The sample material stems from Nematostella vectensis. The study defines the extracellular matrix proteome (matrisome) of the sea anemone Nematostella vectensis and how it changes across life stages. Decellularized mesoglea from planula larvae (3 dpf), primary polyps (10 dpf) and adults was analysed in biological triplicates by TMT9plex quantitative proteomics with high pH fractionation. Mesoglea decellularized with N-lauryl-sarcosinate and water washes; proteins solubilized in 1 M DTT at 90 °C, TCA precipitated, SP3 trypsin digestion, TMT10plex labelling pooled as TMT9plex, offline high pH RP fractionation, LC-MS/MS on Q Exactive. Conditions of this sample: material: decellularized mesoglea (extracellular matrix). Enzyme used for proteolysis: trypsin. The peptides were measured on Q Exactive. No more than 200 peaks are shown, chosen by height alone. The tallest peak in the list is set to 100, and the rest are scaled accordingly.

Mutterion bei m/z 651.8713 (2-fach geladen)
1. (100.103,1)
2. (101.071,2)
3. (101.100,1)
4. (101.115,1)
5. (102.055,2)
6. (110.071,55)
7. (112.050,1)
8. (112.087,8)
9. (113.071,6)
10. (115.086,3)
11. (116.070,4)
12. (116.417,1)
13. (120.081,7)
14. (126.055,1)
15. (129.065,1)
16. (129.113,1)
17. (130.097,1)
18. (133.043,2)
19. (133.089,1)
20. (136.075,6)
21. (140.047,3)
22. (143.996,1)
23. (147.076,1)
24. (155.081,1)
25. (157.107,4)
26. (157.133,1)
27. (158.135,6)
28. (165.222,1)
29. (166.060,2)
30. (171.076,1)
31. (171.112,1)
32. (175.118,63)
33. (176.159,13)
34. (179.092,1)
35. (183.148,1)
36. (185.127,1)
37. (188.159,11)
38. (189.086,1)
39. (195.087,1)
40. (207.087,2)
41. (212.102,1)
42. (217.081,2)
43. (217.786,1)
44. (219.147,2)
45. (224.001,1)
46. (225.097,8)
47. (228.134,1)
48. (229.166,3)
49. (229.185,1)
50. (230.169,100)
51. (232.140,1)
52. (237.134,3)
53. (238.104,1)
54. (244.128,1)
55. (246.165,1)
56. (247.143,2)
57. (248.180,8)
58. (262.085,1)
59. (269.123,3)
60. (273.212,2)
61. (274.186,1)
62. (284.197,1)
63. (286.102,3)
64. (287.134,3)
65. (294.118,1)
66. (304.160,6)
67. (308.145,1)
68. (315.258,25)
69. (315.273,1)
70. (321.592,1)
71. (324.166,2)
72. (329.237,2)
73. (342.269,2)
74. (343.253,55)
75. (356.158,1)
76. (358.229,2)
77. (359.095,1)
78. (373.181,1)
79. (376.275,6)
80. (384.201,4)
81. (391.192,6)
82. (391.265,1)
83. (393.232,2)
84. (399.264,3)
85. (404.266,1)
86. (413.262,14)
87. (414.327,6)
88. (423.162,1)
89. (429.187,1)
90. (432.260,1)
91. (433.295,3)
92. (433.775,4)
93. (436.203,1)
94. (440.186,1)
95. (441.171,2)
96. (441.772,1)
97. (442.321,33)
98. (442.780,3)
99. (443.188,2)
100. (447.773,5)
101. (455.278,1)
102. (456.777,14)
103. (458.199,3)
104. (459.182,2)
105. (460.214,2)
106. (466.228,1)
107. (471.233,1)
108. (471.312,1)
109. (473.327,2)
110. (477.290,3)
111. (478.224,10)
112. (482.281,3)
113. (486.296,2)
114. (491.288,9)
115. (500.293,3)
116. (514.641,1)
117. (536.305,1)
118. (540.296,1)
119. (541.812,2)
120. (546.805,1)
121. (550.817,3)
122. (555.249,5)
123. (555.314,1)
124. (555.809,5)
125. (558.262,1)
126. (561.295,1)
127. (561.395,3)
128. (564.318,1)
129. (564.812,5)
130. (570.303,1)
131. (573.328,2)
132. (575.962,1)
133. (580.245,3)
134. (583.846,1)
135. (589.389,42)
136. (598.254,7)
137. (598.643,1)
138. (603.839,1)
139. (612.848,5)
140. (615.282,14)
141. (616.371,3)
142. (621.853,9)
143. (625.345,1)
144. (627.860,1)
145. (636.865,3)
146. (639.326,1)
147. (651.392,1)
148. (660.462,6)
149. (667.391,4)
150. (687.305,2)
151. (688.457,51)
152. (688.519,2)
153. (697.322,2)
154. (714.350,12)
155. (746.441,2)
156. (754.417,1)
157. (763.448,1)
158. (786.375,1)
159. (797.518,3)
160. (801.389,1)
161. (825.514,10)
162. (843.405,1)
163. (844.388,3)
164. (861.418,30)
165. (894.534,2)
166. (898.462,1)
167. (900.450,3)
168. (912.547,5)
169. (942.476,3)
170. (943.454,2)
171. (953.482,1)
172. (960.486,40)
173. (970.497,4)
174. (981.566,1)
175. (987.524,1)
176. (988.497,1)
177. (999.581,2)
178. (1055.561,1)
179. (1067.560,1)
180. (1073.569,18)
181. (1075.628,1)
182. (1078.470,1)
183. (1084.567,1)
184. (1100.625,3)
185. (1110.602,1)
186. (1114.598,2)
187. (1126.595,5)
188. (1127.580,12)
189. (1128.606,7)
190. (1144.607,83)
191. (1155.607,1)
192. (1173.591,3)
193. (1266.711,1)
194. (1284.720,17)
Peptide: [TMT6plex]-LVFVHSSER (secure)
Modifications: a TMT 6/10/11-plex tag on the N-terminus | Precursor error: -1.1 ppm | Cleavages seen: 8 of 8 | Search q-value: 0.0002 | Neutral mass: 1301.728 Da
Fragment matches:
  102.06 imm(E)
  110.07 imm(H)
  112.09 imm(R-NH3)
  120.08 imm(F)
  129.11 imm(R)
  157.11 y1-H2O
  175.12 y1
  189.09 int(SE-CO)
  207.09 int(HS-H2O)
  217.08 int(SE)
  219.15 int(VF-CO)
  225.10 int(HS)
  230.17 tag ion
  237.13 int(VH)
  247.14 int(VF)
  287.13 y2-NH3
  304.16 y2
  308.15 y5++
  315.26 a1
  324.17 int(VHS)
  343.25 b1
  373.18 y3-H2O
  384.20 int(FVH)
  391.19 y3
  413.26 b5++
  414.33 a2
  441.17 int(HSSE)
  442.32 b2
  447.77 b6-H2O++
  456.78 b6++
  460.21 y4-H2O
  471.23 int(FVHS)
  478.22 y4
  491.29 b7-H2O++
  500.29 b7++
  555.81 b8-H2O++
  561.40 a3
  564.81 b8++
  589.39 b3
  598.25 y5-NH3
  615.28 y5
  660.46 a4
  688.46 b4
  697.32 y6-NH3
  714.35 y6
  797.52 a5
  825.51 b5
  843.41 y7-H2O
  844.39 y7-NH3
  861.42 y7
  894.53 b6-H2O
  912.55 b6
  942.48 y8-H2O
  943.45 y8-NH3
  960.49 y8
  981.57 b7-H2O
  999.58 b7
  1110.60 b8-H2O